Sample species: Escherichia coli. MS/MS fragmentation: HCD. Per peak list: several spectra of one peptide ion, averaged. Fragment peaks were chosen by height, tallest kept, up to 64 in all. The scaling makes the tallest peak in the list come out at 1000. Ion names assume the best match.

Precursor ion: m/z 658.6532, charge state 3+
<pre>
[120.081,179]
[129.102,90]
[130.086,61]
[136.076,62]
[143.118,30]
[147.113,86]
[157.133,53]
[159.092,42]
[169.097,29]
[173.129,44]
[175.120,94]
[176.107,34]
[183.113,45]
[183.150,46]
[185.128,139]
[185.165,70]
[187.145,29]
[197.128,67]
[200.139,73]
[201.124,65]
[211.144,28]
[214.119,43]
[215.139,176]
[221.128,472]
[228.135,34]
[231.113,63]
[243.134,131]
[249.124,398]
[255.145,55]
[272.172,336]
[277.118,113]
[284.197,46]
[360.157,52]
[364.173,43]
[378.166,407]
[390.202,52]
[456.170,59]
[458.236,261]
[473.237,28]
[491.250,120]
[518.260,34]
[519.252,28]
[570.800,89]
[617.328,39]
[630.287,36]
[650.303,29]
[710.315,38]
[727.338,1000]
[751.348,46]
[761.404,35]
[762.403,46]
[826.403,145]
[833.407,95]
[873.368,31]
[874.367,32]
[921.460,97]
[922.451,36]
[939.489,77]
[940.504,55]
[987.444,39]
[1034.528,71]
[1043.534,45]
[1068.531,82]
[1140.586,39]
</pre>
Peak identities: 147.113 is y(1), 518.260 is y(4), 617.328 is y(5), 833.407 is y(7), 1043.534 is y(9), 1140.586 is y(10), 570.800 is y(10)^2+, 277.118 is b(2), 390.202 is b(3), 129.102 is y(1)-18, 130.086 is y(1)-17, 249.124 is a(2), 120.081 is F immonium
Hits: {"EFIDNSQPPLSEVNQEK": "confident"}
Explained intensity: 20%